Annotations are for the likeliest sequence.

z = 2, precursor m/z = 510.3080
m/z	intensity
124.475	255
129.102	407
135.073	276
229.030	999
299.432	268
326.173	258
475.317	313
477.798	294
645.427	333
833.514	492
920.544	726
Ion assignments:
129.102: y1-H2O
475.317: y4
645.427: y6
833.514: y8
920.544: y9
Match: VSSTGLSLKK (good, 90%)
Modifications: none
Elemental formula: C44H82N12O15
Precursor error: -0.8 ppm
Share of listed intensity explained: 49%
Bond coverage: 4 of 9
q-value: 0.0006
Source protein: Alpha-internexin (INA, Q16352)
Residues: 439-448
Organism: Homo sapiens
Observed mass: 1018.601 Da

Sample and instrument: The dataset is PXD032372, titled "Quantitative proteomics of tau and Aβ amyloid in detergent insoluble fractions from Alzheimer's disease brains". The sample was sourced from Homo sapiens. Sample conditions: material: frontal cortex; clinical group: Alzheimer's disease. The sample was digested using trypsin. Run on Orbitrap Eclipse, fragmented with HCD.